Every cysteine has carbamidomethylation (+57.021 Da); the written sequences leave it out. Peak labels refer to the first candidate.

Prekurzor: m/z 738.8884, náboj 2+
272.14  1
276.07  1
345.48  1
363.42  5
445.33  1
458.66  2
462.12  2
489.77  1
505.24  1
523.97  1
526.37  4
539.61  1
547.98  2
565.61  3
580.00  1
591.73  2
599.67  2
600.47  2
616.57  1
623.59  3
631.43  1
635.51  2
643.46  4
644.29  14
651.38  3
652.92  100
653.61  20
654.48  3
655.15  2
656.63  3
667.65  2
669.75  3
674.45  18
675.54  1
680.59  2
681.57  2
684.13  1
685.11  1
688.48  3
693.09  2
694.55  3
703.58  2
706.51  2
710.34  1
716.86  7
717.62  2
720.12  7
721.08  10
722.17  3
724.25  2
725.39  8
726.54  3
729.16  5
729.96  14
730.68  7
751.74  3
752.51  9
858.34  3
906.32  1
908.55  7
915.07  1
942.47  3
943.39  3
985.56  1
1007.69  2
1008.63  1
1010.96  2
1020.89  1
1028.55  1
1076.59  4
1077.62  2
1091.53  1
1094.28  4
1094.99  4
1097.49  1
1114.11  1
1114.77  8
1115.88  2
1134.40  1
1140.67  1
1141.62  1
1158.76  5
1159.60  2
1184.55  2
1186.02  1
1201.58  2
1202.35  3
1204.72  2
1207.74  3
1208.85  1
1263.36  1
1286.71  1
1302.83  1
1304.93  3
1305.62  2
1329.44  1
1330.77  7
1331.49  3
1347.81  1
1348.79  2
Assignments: {"y3 +SEK": 363.42, "y6 +PYQ[Deamidated]": 752.51, "y7 +R": 908.55, "y8 +V": 1007.69, "y9^2 +S": 547.98, "y10 +I": 1207.74, "y11 +P": 1304.93, "y11^2": 652.92, "y12^2 +A": 688.48, "b7": 725.39, "b10 +PYQ[Deamidated]": 1114.77, "b12 +SE": 1330.77, "y9-H2O": 1076.59, "y11-H2O^2": 644.29, "prec-H2O^2": 729.96, "b7 13C": 726.54, "y8 13C": 1008.63, "b10 13C": 1115.88, "y10 13C": 1208.85}
Suggested sequence: TAPISVRPYQ[Deamidated]SEK (98%)
Molecular formula: C65H105N17O22; Calculated monoisotopic mass: 1475.7620 Da; Share of listed intensity explained: 48%; Bonds covered: 9 of 12; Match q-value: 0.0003

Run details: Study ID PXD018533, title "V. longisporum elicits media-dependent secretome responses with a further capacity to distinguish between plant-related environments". Biological source: Verticillium longisporum. Supernatant proteins precipitated with TCA/acetone, separated by 12% SDS-PAGE, lanes cut into ten slices, in-gel trypsin digestion; C18 PepMap nano-LC with LTQ Velos Pro MS/MS; Proteome Discoverer Sequest/Mascot search, spectral counting. Recorded for this sample: strain: Vl43; material: culture supernatant (exoproteome); medium: simulated xylem medium; time: 4 days in test medium after 4 days pre-culture. Proteolysis: trypsin. Spectra from LTQ Orbitrap Velos, fragmentation method CID. Fragment tolerance: 0.5 m/z.